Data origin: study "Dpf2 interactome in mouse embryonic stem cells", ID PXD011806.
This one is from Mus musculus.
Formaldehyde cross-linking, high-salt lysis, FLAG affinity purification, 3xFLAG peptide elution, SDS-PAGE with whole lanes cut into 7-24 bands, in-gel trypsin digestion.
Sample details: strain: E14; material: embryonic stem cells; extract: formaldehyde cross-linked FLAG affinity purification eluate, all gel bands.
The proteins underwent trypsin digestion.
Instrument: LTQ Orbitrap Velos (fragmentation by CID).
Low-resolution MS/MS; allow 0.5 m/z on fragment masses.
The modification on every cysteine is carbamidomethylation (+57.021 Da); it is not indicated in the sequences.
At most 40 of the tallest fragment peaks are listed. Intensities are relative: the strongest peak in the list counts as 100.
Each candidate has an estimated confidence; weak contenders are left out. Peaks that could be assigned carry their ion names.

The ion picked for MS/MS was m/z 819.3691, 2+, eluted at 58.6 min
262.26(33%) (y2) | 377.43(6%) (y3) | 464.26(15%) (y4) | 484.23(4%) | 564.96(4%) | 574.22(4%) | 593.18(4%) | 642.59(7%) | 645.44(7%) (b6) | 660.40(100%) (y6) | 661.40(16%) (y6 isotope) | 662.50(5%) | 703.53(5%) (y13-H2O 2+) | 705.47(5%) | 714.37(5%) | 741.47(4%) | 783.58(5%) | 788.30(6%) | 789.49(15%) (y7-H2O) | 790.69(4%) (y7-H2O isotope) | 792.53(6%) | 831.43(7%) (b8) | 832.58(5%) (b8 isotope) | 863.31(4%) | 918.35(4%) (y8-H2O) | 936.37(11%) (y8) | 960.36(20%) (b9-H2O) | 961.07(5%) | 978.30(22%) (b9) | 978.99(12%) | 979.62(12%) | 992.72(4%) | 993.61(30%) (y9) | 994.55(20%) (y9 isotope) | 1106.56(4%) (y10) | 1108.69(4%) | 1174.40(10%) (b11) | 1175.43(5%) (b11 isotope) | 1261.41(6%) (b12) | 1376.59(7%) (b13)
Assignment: VDDDSLGEFPVSN(deam)SR (prob. 98%)
Modifications: deamidation on N13 | Elemental formula: C68H104N18O29 | Error: +1.2 ppm | Intensity explained: 78% | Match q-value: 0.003 | Residues the ladder does not order: V1-S5, P10-V11, S14-R15